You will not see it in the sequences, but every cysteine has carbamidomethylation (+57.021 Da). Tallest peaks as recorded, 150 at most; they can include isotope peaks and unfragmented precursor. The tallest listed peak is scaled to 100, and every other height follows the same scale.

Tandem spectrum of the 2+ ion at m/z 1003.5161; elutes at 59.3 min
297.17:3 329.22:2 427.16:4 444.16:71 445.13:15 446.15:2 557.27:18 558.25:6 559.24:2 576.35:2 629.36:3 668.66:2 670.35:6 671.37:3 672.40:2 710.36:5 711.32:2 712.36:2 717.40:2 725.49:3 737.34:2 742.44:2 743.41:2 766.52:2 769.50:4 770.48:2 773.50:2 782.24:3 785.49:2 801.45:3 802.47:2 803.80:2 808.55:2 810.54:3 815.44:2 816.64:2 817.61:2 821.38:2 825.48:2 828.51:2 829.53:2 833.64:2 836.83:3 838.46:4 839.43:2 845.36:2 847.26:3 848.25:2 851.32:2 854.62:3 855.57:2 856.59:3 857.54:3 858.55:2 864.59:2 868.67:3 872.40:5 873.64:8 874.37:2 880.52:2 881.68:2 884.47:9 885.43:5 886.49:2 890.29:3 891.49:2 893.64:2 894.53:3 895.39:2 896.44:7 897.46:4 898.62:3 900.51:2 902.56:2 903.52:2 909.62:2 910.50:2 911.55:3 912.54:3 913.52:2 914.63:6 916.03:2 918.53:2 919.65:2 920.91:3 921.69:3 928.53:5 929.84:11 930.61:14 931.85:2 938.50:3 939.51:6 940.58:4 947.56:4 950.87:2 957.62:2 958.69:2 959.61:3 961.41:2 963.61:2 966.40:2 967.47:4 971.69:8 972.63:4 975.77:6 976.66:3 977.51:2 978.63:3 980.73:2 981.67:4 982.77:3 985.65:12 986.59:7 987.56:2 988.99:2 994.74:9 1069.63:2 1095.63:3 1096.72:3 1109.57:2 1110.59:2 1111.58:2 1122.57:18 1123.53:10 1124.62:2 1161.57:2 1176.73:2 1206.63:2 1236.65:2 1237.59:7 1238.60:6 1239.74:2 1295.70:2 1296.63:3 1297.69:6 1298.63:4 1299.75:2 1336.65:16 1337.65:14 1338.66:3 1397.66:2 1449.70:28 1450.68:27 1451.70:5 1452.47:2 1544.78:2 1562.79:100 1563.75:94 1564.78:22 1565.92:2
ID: IAGDHSEWLIDVLLPQAE
Estimated confidence: very strong
Could also be: n/a
PTMs: none
Precursor error: +1.0 ppm
Precursor neutral mass: 2005.018 Da
Cleavage: one end was not made by the enzyme
Order not shown by the fragments: I1-E7, P15-A17
Peak annotations:
427.16,y4-NH3
444.16,y4
445.13,y4 iso1
557.27,y5
558.25,y5 iso1
670.35,y6
671.37,y6 iso1
710.36,b7
711.32,b7 iso1
769.50,y7
770.48,y7 iso1
884.47,y8
885.43,y8 iso1
896.44,b8
897.46,b8 iso1
929.84,b17++
994.74,p-H2O++
1110.59,y10
1111.58,y10 iso1
1122.57,b10
1123.53,b10 iso1
1237.59,b11
1238.60,b11 iso1
1296.63,y11
1336.65,b12
1337.65,b12 iso1
1449.70,b13
1450.68,b13 iso1
1544.78,b14-H2O
1562.79,b14
1563.75,b14 iso1

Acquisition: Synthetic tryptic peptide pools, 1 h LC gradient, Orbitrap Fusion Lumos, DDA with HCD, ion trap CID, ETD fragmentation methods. Sample conditions: run type: standard; material: synthetic tryptic peptide pool. Which fragmentation method? CID. Fragment masses are of low resolution, good to about 0.5 m/z. The sample consists of synthetic peptides.